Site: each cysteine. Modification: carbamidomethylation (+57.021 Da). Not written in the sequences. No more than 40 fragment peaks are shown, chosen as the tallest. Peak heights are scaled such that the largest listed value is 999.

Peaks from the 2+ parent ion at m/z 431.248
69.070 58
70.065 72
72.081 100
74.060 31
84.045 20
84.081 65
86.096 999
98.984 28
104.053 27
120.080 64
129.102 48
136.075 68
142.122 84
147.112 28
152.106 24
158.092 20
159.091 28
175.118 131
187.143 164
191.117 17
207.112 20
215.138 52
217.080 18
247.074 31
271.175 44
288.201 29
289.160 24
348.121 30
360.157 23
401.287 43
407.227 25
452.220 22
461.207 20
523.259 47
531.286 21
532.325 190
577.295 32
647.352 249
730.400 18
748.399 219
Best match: ITDMIIR, probability 99%
Modifications: none | Share of listed intensity explained: 72% | Order taken from the database: none
Assigned peaks:
74.060 → Imm-T
86.096 → Imm-L/I
104.053 → Imm-M
158.092 → y1-17
175.118 → y1
187.143 → a2
215.138 → b2
217.080 → int TD
247.074 → int DM
271.175 → y2-17
288.201 → y2
348.121 → int TDM
360.157 → int DMI
401.287 → y3
461.207 → b4
532.325 → y4
647.352 → y5
748.399 → y6

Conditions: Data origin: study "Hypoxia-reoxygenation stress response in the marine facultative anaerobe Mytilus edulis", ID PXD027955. In terms of species, the sample is from Mytilus edulis. Sample conditions: material: digestive gland mitochondria; extract: phosphoprotein enrichment; treatment: normoxic control. The enzyme used for digestion was trypsin. Instrument of acquisition: Q Exactive.